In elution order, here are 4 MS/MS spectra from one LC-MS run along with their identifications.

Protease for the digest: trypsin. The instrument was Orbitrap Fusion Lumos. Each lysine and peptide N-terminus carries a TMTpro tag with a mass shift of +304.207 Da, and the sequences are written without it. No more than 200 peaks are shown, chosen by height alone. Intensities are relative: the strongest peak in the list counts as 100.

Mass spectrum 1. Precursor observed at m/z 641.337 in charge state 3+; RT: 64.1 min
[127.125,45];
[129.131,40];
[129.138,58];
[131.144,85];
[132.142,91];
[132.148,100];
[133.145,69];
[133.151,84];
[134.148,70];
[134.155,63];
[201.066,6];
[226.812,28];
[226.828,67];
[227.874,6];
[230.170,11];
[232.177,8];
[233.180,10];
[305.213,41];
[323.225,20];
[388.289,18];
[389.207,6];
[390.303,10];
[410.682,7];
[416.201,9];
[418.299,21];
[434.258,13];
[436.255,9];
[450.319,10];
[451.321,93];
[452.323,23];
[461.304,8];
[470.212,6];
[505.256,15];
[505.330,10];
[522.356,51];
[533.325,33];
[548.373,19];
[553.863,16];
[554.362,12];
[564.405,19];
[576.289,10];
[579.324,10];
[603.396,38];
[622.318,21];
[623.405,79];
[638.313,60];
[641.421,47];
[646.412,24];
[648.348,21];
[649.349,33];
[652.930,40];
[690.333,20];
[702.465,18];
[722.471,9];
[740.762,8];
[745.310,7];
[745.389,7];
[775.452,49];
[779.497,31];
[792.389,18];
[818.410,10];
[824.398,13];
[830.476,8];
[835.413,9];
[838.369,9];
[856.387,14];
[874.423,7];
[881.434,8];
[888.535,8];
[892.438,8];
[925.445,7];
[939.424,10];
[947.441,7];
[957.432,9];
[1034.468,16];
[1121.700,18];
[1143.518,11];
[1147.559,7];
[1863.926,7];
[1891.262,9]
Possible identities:
#1 EVIELSEQNAAQMR - 99%
Modified residues: only the fixed ones; Molecular formula: C74[13C]7H137N21[15N]2O28S; Cleavages seen: 9 of 13; Observed mass: 1920.989 Da
Ions assigned: 127.13 [reporter], 129.13 [reporter], 129.14 [reporter], 131.14 [reporter], 132.14 [reporter], 132.15 [reporter], 133.15 [reporter], 133.15 [reporter], 134.15 [reporter], 134.16 [reporter], 305.21 [intact tag], 434.26 [b1], 505.26 [y4], 505.33 [a2], 533.33 [b2], 576.29 [y5], 646.41 [b3], 690.33 [y6], 775.45 [b4], 888.54 [b5], 947.44 [y8], 1034.47 [y9], 1147.56 [y10]

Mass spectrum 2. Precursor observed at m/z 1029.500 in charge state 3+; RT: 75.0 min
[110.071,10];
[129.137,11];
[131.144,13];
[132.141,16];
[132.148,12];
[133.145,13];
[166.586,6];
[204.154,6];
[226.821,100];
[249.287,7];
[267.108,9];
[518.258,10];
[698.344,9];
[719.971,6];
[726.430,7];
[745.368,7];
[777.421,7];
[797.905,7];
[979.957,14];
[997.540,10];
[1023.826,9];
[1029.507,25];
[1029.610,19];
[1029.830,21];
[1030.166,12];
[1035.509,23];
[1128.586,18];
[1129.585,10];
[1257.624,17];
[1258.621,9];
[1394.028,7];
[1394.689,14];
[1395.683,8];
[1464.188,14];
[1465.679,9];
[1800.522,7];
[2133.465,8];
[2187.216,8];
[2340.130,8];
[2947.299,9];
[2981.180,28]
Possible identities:
#1 LMNNEEISEEAQHEMAAEAGINPVR - 90%
Modified residues: only the fixed ones; Molecular formula: C122[13C]7H209N35[15N]2O46S2; Cleavages seen: 7 of 24; Observed mass: 3085.478 Da
Ions assigned: 110.07 [imm. H], 129.14 [reporter], 131.14 [reporter], 132.14 [reporter], 132.15 [reporter], 133.15 [reporter], 726.43 [y7], 777.42 [b4], 979.96 [b14++], 997.54 [y10], 1023.83 [parent-NH3+++], 1035.51 [b6], 1128.59 [y11], 1129.59 [y11 isotope], 1257.62 [y12], 1258.62 [y12 isotope], 1394.69 [y13], 1395.68 [y13 isotope]

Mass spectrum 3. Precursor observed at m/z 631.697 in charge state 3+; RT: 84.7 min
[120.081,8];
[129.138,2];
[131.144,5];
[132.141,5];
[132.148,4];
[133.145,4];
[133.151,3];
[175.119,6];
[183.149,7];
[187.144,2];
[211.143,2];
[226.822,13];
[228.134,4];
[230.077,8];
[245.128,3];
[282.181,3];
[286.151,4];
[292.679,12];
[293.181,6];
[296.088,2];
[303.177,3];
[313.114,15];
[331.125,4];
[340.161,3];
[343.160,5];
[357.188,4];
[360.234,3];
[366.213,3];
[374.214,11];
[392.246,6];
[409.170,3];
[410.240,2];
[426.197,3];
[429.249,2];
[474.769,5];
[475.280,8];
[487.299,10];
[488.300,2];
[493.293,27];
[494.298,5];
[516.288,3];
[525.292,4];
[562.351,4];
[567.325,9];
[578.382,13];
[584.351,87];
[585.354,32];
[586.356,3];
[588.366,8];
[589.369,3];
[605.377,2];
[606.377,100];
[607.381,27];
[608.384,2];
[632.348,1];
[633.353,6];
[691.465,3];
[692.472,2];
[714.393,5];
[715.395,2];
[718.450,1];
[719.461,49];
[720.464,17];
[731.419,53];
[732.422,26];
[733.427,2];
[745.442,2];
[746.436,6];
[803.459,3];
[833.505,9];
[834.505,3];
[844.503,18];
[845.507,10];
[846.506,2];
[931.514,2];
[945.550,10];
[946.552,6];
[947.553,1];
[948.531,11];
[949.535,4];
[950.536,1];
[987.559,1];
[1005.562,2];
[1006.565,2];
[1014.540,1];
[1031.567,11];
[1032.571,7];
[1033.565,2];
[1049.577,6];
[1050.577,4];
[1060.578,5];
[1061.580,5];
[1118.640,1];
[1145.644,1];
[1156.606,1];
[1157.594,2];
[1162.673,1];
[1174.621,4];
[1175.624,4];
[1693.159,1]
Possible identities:
#1 STLINDTLFPIAQR - 99%
Modified residues: only the fixed ones; Molecular formula: C79[13C]7H142N20[15N]2O25; Cleavages seen: 13 of 13; Observed mass: 1892.069 Da
Ions assigned: 120.08 [imm. F], 129.14 [reporter], 131.14 [reporter], 132.14 [reporter], 132.15 [reporter], 133.15 [reporter], 133.15 [reporter], 175.12 [y1], 183.15 [internal PI-CO], 211.14 [internal PI], 228.13 [internal IN], 230.08 [internal ND], 245.13 [internal FP], 282.18 [internal PIA], 286.15 [y2-NH3], 292.68 [y5++], 293.18 [y5++ isotope], 303.18 [y2], 313.11 [internal NDT-H2O], 331.13 [internal NDT], 343.16 [internal IND], 357.19 [y3-NH3], 366.21 [y6++], 374.21 [y3], 392.25 [b1], 410.24 [internal PIAQ], 429.25 [internal FPIA], 475.28 [b2-H2O], 487.30 [y4], 488.30 [y4 isotope], 493.29 [b2], 494.30 [b2 isotope], 567.33 [y5-NH3], 578.38 [a3], 584.35 [y5], 585.35 [y5 isotope], 586.36 [y5 2nd isotope], 588.37 [b3-H2O], 589.37 [b3-H2O isotope], 606.38 [b3], 607.38 [b3 isotope], 608.38 [b3 2nd isotope], 691.47 [a4], 692.47 [a4 isotope], 714.39 [y6-NH3], 715.40 [y6-NH3 isotope], 719.46 [b4], 720.46 [b4 isotope], 731.42 [y6], 732.42 [y6 isotope], 733.43 [y6 2nd isotope], 833.51 [b5], 834.51 [b5 isotope], 844.50 [y7], 845.51 [y7 isotope], 846.51 [y7 2nd isotope], 945.55 [y8], 946.55 [y8 isotope], 947.55 [y8 2nd isotope], 948.53 [b6], 949.54 [b6 isotope], 950.54 [b6 2nd isotope], 1031.57 [b7-H2O], 1032.57 [b7-H2O isotope], 1033.57 [b7-H2O 2nd isotope], 1049.58 [b7], 1050.58 [b7 isotope], 1060.58 [y9], 1061.58 [y9 isotope], 1145.64 [b8-NH3], 1156.61 [y10-H2O], 1157.59 [y10-NH3], 1162.67 [b8], 1174.62 [y10], 1175.62 [y10 isotope]

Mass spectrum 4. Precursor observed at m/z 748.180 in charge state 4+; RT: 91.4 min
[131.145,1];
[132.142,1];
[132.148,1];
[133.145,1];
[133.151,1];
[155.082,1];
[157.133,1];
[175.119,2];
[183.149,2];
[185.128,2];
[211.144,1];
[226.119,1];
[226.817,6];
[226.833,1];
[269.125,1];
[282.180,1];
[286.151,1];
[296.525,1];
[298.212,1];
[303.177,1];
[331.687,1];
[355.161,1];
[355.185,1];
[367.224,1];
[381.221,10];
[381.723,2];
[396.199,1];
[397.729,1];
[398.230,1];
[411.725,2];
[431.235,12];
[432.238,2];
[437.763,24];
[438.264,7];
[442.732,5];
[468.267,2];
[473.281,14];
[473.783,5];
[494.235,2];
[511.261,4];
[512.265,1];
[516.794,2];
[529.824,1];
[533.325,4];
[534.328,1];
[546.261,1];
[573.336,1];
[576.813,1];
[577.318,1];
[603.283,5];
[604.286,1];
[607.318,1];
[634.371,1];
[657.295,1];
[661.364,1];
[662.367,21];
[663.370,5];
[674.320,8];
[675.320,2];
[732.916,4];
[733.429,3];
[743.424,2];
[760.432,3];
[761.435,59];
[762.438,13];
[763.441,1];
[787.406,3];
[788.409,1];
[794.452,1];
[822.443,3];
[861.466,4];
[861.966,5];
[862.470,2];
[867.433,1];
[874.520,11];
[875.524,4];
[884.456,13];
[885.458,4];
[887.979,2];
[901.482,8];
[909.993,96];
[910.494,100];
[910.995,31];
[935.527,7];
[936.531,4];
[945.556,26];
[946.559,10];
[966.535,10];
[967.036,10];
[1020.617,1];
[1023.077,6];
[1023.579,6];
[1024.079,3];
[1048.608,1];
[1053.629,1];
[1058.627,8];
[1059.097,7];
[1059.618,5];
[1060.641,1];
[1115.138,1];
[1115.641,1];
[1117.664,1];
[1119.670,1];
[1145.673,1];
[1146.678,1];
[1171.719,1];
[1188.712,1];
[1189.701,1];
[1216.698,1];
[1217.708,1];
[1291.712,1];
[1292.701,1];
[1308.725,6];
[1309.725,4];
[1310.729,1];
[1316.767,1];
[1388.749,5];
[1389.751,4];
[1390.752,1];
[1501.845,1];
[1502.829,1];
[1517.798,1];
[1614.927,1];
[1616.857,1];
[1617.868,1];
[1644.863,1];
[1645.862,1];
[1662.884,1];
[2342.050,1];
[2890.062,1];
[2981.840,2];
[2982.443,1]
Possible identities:
#1 LDEVIALLPGAERPTILPLAGDQQR - 99%
Modified residues: only the fixed ones; Molecular formula: C127[13C]7H226N34[15N]2O40; Cleavages seen: 18 of 24; Observed mass: 2988.691 Da
Ions assigned: 131.15 [reporter], 132.14 [reporter], 132.15 [reporter], 133.15 [reporter], 133.15 [reporter], 155.08 [internal PG], 157.13 [internal IA-CO], 175.12 [y1], 183.15 [internal LP-CO], 185.13 [internal IA], 211.14 [internal LP], 226.12 [internal PGA], 282.18 [internal PLA], 286.15 [y2-NH3], 298.21 [internal IAL], 303.18 [y2], 355.16 [internal PGAE], 431.24 [y3], 432.24 [y3 isotope], 442.73 [y8++], 511.26 [internal PGAER], 512.27 [internal PGAER isotope], 533.33 [b2], 534.33 [b2 isotope], 546.26 [y4], 603.28 [y5], 604.29 [y5 isotope], 634.37 [a3], 657.30 [y6-NH3], 662.37 [b3], 663.37 [b3 isotope], 674.32 [y6], 675.32 [y6 isotope], 732.92 [y13++], 743.42 [b4-H2O], 761.44 [b4], 762.44 [b4 isotope], 763.44 [b4 2nd isotope], 787.41 [y7], 788.41 [y7 isotope], 861.47 [y16++], 861.97 [y16++ isotope], 862.47 [y16++ 2nd isotope], 867.43 [y8-NH3], 874.52 [b5], 875.52 [b5 isotope], 884.46 [y8], 885.46 [y8 isotope], 901.48 [y17-NH3++], 909.99 [y17++], 910.49 [y17++ isotope], 911.00 [y17++ 2nd isotope], 945.56 [b6], 946.56 [b6 isotope], 966.54 [y18++], 967.04 [y18++ isotope], 1023.08 [y19++], 1023.58 [y19++ isotope], 1024.08 [y19++ 2nd isotope], 1053.63 [b17++], 1115.14 [y21++], 1115.64 [y21++ isotope], 1171.72 [b8], 1308.73 [y12], 1309.73 [y12 isotope], 1310.73 [y12 2nd isotope]